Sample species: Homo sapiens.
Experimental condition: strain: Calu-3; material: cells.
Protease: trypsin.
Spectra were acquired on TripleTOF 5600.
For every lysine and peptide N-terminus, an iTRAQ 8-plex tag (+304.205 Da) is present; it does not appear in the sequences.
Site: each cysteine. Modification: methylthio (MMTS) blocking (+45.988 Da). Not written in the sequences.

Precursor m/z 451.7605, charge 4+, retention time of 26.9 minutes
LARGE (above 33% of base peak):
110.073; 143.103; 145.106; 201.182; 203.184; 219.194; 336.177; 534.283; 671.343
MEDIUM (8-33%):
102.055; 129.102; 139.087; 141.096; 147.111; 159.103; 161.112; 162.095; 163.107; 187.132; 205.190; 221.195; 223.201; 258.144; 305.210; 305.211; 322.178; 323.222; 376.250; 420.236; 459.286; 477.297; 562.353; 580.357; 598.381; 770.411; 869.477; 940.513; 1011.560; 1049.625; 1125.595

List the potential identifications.
1. DNHVVAAGGVEK, probability 0.99

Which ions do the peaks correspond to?
y2 580.36
b1 420.24
b2 534.28
b3 671.34
b3++ 336.18
b4 770.41
b5 869.48
b6 940.51
b7 1011.56
b9 1125.60
y2-H2O 562.35
immonium E 102.06
immonium H 110.07
intact tag 305.21

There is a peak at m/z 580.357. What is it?
The annotation at m/z 580.357 is y2, which stands for the last 2 residues (EK), charge 1+.

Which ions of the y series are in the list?
y2.

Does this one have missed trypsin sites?
Missed sites: 0.